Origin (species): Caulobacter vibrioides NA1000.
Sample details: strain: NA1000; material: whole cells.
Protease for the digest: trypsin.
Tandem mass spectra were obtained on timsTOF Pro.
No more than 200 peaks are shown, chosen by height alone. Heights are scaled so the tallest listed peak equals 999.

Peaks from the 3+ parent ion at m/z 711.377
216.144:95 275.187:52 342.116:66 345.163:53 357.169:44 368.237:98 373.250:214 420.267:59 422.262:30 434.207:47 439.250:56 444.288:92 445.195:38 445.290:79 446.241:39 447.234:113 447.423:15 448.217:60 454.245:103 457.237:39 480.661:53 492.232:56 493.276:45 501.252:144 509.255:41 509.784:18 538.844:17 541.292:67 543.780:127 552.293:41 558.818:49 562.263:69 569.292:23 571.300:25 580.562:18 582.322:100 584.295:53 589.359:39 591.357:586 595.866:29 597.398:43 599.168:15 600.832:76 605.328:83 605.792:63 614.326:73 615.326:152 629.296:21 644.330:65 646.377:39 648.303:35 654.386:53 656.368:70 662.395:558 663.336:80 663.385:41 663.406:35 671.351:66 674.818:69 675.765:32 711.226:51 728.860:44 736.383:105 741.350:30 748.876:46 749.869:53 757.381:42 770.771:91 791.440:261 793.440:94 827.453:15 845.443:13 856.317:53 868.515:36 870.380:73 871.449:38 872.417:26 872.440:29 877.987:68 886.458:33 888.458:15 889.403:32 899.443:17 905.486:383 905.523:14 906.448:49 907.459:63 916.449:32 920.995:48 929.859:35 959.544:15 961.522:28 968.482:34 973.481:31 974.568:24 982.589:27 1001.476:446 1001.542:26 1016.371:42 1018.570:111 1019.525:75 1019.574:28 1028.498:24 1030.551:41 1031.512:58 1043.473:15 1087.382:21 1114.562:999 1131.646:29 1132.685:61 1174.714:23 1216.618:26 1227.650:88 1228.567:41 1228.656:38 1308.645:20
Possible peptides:
1. LEKGETLDDILNEAFAVVR, probability 99%
Molecular formula: C94H154N24O32
Explained intensity: 52%
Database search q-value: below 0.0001
Ion assignments: 373.250 y3+; 444.288 y4+; 445.195 internal-TLDD; 492.232 b9-H2O++; 501.252 b9++; 509.784 y9++; 591.357 y5+; 605.328 b11-H2O++; 614.326 b11++; 615.326 y11-NH3++; 662.395 y6+; 671.351 b12++; 791.440 y7+; 871.449 b16-H2O++; 872.440 y16-H2O++; 886.458 b8+; 888.458 y8-NH3+; 905.486 y8+; 973.481 a9+; 1001.476 b9+; 1001.542 y9-NH3+; 1018.570 y9+; 1019.574 y9+ iso1; 1114.562 b10+; 1131.646 y10+; 1227.650 b11+; 1228.656 b11+ iso1